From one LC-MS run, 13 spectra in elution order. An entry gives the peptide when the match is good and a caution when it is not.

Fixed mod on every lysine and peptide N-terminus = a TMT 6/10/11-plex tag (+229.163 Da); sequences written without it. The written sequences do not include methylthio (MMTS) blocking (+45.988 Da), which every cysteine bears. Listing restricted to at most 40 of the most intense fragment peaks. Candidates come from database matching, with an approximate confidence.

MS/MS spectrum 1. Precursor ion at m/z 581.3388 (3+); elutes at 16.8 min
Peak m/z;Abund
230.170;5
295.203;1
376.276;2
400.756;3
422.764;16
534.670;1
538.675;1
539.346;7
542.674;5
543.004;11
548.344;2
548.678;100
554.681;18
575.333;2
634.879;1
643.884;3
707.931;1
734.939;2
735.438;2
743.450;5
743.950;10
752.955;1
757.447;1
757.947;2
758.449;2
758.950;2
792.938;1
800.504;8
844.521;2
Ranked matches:
  GSKS[Phospho]PSAGRK	0.80
  GS[Phospho]KSPSAGRK	0.10
Positional isomers that this scan does not fully resolve.
Peak identities (best match): 376.276 is y1; 295.203 is y3++; 844.521 is y6; 422.764 is y6++; 800.504 is b4-H3PO4; 400.756 is b4-H3PO4++; 634.879 is b9-H3PO4++; 548.678 is p-H3PO4+++; 575.333 is p-H2O+++; 230.170 is intact tag

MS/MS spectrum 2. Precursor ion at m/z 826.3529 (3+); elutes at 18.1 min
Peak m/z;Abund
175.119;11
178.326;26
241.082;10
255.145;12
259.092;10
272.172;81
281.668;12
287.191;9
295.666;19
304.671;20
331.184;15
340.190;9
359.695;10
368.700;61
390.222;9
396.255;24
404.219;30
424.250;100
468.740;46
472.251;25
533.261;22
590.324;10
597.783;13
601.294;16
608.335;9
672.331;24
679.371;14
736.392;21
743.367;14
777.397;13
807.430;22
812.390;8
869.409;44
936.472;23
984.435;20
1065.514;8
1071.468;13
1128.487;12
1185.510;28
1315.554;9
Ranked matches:
  GHPSAGAEEEGGSDGS[Phospho]AAEAEPR	0.99
Peak identities: 175.119 is y1; 272.172 is y2; 472.251 is y4; 601.294 is y5; 672.331 is y6; 743.367 is y7; 287.191 is b1; 424.250 is b2; 608.335 is b4; 304.671 is b4++; 679.371 is b5; 340.190 is b5++; 736.392 is b6; 368.700 is b6++; 807.430 is b7; 404.219 is b7++; 936.472 is b8; 468.740 is b8++; 1065.514 is b9; 533.261 is b9++; 597.783 is b10++; 255.145 is y2-NH3; 812.390 is y8-H3PO4; 869.409 is y9-H3PO4; 984.435 is y10-H3PO4; 1071.468 is y11-H3PO4; 1128.487 is y12-H3PO4; 1185.510 is y13-H3PO4; 590.324 is b4-H2O; 295.666 is b4-H2O++; 331.184 is b5-H2O++; 359.695 is b6-H2O++; 396.255 is a2; 241.082 is int. EE-H2O; 259.092 is int. EE

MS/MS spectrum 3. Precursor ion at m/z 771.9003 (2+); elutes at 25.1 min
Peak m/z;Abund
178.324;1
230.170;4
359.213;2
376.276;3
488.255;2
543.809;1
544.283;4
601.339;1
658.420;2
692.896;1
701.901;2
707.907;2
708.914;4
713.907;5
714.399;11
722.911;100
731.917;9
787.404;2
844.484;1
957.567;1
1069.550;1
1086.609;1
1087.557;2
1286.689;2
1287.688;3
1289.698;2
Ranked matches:
  EELGEGS[Phospho]RK	0.99
Peak identities: 376.276 is y1; 359.213 is b1; 488.255 is b2; 601.339 is b3; 787.404 is b5; 658.420 is y4-H3PO4; 844.484 is y6-H3PO4; 957.567 is y7-H3PO4; 1086.609 is y8-H3PO4; 543.809 is y8-H3PO4++; 1069.550 is b8-H3PO4; 722.911 is p-H3PO4++; 230.170 is intact tag

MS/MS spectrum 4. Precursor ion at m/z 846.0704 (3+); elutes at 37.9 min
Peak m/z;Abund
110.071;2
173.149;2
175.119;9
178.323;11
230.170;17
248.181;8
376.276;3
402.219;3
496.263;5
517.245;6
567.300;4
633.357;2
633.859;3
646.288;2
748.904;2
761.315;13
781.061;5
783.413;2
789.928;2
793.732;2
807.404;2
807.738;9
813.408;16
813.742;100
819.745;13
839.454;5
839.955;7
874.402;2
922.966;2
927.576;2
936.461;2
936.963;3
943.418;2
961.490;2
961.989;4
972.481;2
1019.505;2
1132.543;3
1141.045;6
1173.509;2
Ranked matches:
  GDDEDIS[Phospho]TEFGHKAPSHR	0.80
  GDDEDIST[Phospho]EFGHKAPSHR	0.15
Positional isomers that this scan does not fully resolve.
Peak identities (best match): 175.119 is y1; 496.263 is y4; 567.300 is y5; 633.357 is y9++; 402.219 is b2; 517.245 is b3; 646.288 is b4; 761.315 is b5; 874.402 is b6; 839.454 is y13-H3PO4++; 961.490 is y15-H3PO4++; 943.418 is b7-H3PO4; 1173.509 is b9-H3PO4; 936.461 is b13-H3PO4++; 1132.543 is b17-H3PO4++; 813.408 is p-H3PO4+++; 110.071 is imm(H); 230.170 is intact tag; 633.859 is y9++ isotope; 839.955 is y13-H3PO4++ isotope; 936.963 is b13-H3PO4++ isotope; 961.989 is y15-H3PO4++ isotope

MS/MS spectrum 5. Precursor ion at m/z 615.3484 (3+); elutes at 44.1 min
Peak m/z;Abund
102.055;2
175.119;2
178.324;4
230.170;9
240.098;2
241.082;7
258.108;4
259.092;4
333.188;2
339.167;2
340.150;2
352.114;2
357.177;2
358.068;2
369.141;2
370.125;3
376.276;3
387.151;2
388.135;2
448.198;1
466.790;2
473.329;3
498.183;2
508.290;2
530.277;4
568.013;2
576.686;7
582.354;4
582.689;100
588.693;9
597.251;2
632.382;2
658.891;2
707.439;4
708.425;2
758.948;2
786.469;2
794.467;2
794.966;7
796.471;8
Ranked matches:
  TVTTLS[Phospho]IKEASR	0.95
Peak identities: 175.119 is y1; 333.188 is y3; 466.790 is y6++; 632.382 is b4; 658.891 is y10-H3PO4++; 708.425 is y11-H3PO4++; 707.439 is b9-H3PO4++; 786.469 is b11-H3PO4++; 582.689 is p-H3PO4+++; 102.055 is imm(E); 230.170 is intact tag

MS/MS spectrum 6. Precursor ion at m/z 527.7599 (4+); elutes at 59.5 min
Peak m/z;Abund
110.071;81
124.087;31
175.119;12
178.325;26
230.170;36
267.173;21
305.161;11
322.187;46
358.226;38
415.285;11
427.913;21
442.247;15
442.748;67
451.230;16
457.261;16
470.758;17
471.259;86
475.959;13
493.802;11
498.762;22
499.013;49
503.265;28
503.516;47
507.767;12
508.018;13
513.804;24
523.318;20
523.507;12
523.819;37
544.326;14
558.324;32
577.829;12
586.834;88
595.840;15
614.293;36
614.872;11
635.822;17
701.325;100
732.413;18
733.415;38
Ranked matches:
  FRVT[Phospho]GLTEGHSYEFR	0.85
  FRVTGLT[Phospho]EGHSYEFR	0.10
Positional isomers that this scan does not fully resolve.
Peak identities (best match): 175.119 is y1; 322.187 is y2; 451.230 is y3; 614.293 is y4; 701.325 is y5; 267.173 is b2++; 635.822 is b9++; 305.161 is y2-NH3; 358.226 is b4-H3PO4++; 493.802 is b7-H3PO4++; 558.324 is b8-H3PO4++; 586.834 is b9-H3PO4++; 503.265 is p-H3PO4++++; 523.507 is p-NH3++++; 110.071 is imm(H); 230.170 is intact tag; 503.516 is p-H3PO4++++ isotope

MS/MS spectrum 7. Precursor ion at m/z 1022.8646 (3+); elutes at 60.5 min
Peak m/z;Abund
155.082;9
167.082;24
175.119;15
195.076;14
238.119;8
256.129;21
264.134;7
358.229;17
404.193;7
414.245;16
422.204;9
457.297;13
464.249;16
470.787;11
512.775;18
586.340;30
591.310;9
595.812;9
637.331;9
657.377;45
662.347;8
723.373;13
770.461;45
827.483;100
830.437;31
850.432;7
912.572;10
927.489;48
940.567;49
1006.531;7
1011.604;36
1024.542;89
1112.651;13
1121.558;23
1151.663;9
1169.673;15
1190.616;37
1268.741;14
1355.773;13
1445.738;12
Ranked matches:
  QVEALGLATGVSPAPGTPS[Phospho]PPPAATVTDR	0.99
Peak identities: 175.119 is y1; 591.310 is y5; 662.347 is y6; 830.437 is y8; 927.489 is y9; 464.249 is y9++; 1024.542 is y10; 512.775 is y10++; 358.229 is b1; 457.297 is b2; 586.340 is b3; 657.377 is b4; 770.461 is b5; 827.483 is b6; 940.567 is b7; 1011.604 is b8; 1112.651 is b9; 1169.673 is b10; 1268.741 is b11; 1355.773 is b12; 1006.531 is y10-H2O; 1190.616 is y12-H3PO4; 595.812 is y12-H3PO4++; 1445.738 is y15-H3PO4; 723.373 is y15-H3PO4++; 1151.663 is b10-H2O; 912.572 is a7; 155.082 is int. PG; 238.119 is int. SPA-H2O; 256.129 is int. SPA

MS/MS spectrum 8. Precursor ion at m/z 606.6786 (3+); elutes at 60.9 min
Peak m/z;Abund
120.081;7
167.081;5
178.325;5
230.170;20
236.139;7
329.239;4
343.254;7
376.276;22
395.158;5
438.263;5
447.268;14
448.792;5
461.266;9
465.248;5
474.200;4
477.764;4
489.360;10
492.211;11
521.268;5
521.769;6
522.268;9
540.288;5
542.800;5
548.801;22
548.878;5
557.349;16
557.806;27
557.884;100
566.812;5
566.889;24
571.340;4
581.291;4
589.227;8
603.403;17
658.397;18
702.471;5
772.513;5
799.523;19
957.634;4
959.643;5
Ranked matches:
  VLDTPS[Phospho]PPVNLK	0.98
Peak identities: 376.276 is y1; 489.360 is y2; 603.403 is y3; 702.471 is y4; 799.523 is y5; 448.792 is y6++; 329.239 is b1; 557.349 is b3; 658.397 is b4; 230.170 is intact tag

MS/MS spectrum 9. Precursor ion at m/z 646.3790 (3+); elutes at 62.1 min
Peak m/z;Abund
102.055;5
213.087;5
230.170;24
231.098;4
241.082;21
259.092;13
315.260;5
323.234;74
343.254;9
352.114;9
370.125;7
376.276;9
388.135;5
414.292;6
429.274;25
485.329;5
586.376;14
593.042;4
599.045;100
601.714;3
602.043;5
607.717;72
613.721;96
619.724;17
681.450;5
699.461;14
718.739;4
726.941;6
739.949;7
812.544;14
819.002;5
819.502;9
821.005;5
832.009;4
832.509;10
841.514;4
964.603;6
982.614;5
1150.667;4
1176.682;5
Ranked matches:
  IAATILTS[Phospho]PDLRK	0.85
  IAATILT[Phospho]SPDLRK	0.10
Positional isomers that this scan does not fully resolve.
Peak identities (best match): 376.276 is y1; 323.234 is y3++; 429.274 is y5++; 343.254 is b1; 414.292 is b2; 485.329 is b3; 586.376 is b4; 699.461 is b5; 812.544 is b6; 681.450 is b5-H2O; 982.614 is b8-H3PO4; 315.260 is a1; 613.721 is p-H3PO4+++; 213.087 is int. PD; 230.170 is intact tag

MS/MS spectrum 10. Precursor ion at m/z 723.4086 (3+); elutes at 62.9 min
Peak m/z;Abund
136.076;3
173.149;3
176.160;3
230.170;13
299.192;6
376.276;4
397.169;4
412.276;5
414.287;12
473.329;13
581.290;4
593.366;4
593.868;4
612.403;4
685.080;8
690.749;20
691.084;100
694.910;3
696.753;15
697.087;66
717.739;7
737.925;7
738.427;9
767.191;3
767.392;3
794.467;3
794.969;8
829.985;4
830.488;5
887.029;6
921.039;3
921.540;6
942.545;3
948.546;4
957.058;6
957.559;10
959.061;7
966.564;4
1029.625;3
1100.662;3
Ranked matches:
  S[Phospho]LAISSSLASDVVRPK	0.99
Peak identities: 376.276 is y1; 473.329 is y2; 414.287 is y5++; 1029.625 is y7; 1100.662 is y8; 737.925 is y12++; 794.467 is y13++; 829.985 is y14++; 397.169 is b1; 581.290 is b3; 612.403 is y3-NH3; 412.276 is b2-H3PO4; 690.749 is p-H3PO4+++; 717.739 is p-NH3+++; 230.170 is intact tag; 738.427 is y12++ isotope; 830.488 is y14++ isotope

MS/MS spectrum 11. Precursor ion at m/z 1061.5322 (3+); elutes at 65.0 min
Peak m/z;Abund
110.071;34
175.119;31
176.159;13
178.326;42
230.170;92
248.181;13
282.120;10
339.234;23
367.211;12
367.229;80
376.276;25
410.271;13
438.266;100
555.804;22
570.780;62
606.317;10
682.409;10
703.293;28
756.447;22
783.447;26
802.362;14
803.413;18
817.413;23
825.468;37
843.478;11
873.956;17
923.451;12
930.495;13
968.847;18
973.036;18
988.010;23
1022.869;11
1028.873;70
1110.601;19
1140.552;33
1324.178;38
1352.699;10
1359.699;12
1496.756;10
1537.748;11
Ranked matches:
  HAPPTYEDVISGHILDVADS[Phospho]PTNLRR	0.95
Peak identities: 175.119 is y1; 756.447 is y6; 923.451 is y7; 367.229 is b1; 438.266 is b2; 367.211 is b5++; 1140.552 is b8; 570.780 is b8++; 1352.699 is b10; 1496.756 is b12; 817.413 is b13++; 873.956 is b14++; 930.495 is b15++; 988.010 is b16++; 825.468 is y7-H3PO4; 1110.601 is y10-H3PO4; 555.804 is y10-H3PO4++; 973.036 is y18-H3PO4++; 1324.178 is y24-H3PO4++; 1359.699 is y25-H3PO4++; 339.234 is a1; 410.271 is a2; 1028.873 is p-H3PO4+++; 282.120 is int. SGH; 703.293 is int. PPTYED; 110.071 is imm(H); 230.170 is intact tag

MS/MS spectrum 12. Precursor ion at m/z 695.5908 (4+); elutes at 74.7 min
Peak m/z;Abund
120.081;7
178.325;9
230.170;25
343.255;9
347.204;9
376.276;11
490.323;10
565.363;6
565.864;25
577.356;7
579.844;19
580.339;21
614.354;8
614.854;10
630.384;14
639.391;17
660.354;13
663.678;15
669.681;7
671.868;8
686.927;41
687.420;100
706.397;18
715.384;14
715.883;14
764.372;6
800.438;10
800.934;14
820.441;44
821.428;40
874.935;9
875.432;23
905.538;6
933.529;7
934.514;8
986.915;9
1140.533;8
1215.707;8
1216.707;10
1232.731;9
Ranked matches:
  IFSENICGLSDS[Phospho]PGVSKNTAR	0.90
Peak identities: 347.204 is y3; 905.538 is y6; 579.844 is y9++; 764.372 is y12++; 343.255 is b1; 490.323 is b2; 577.356 is b3; 706.397 is b4; 820.441 is b5; 933.529 is b6; 614.354 is y10-H3PO4++; 671.868 is y11-H3PO4++; 715.384 is y12-H3PO4++; 800.438 is y14-H3PO4++; 874.935 is y15-H3PO4++; 120.081 is imm(F); 230.170 is intact tag; 614.854 is y10-H3PO4++ isotope; 715.883 is y12-H3PO4++ isotope; 800.934 is y14-H3PO4++ isotope

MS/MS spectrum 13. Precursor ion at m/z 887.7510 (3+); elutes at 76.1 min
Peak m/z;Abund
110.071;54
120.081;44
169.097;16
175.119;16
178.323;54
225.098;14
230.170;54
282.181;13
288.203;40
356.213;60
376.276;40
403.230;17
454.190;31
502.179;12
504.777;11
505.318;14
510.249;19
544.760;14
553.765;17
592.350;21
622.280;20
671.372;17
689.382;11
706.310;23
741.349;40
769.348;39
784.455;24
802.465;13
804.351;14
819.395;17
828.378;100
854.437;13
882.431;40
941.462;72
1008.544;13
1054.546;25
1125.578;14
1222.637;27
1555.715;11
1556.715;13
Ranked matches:
  GS[Phospho]PAFLHSPSCPAIISCSEK	0.99
Peak identities: 376.276 is y1; 505.318 is y2; 592.350 is y3; 741.349 is y4; 828.378 is y5; 941.462 is y6; 1054.546 is y7; 1125.578 is y8; 1222.637 is y9; 1555.715 is y12; 454.190 is b2; 622.280 is b4; 769.348 is b5; 882.431 is b6; 510.249 is b7++; 553.765 is b8++; 804.351 is b13++; 356.213 is b2-H3PO4; 671.372 is b5-H3PO4; 784.455 is b6-H3PO4; 1008.544 is b8-H3PO4; 504.777 is b8-H3PO4++; 544.760 is b8-H2O++; 854.437 is a6; 169.097 is int. PA; 225.098 is int. HS; 282.181 is int. PAI; 502.179 is int. PSCPA; 110.071 is imm(H); 120.081 is imm(F); 230.170 is intact tag; 1556.715 is y12 isotope

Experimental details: The sample under study is from Mus musculus. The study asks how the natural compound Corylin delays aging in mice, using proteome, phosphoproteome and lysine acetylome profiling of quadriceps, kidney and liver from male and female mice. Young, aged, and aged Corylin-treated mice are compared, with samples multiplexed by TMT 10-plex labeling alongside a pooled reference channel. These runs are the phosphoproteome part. Recorded for this sample: strain: C57BL/6J; material: quadriceps muscle; extract: TiO2 phosphopeptide enrichment (acetyl-lysine flow-through); sex: male; mixed groups: young, aged, aged + Corylin, pooled reference. Digestion: trypsin. Data were collected on Orbitrap Fusion Lumos.